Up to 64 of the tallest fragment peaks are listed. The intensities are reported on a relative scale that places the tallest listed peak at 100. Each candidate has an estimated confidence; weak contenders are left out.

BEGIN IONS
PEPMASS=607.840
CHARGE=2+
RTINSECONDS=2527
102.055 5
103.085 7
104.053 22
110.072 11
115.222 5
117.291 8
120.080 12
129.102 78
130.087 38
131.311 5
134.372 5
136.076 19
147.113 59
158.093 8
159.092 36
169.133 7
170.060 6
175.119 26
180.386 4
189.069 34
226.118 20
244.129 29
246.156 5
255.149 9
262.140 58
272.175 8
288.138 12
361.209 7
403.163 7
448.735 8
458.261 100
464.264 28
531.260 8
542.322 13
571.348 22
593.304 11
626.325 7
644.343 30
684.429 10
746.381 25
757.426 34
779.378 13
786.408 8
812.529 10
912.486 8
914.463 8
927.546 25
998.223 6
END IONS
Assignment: MGVDKIIPVDK
Conf.: high
Chemical formula: C54H95N13O16S; Monoisotopic mass: 1213.6740 Da; Explained intensity: 65%; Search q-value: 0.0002; Source protein: Microtubule-associated protein RP/EB family member 1 (MAPRE1, Q15691); Taxon: Homo sapiens; Precursor neutral mass: 1213.665 Da
Fragment annotation: 147.113 (y(1) +K), 262.140 (y(2) +D), 361.209 (y(3) +V), 458.261 (y(4) +P), 571.348 (y(5) +I), 684.429 (y(6) +I), 812.529 (y(7) +K), 927.546 (y(8) +D), 542.322 (y(10)++ +GV), 189.069 (b(2) +MG), 288.138 (b(3) +V), 403.163 (b(4) +D), 531.260 (b(5) +K), 644.343 (b(6) +I), 757.426 (b(7) +I), 129.102 (y(1)-H2O), 130.087 (y(1)-NH3), 244.129 (y(2)-H2O), 626.325 (b(6)-H2O), 104.053 (imm(M))

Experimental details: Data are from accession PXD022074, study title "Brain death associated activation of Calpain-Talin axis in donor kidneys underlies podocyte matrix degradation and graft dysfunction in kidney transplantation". Species: Homo sapiens. Proteolysis: trypsin. Run on Q Exactive HF.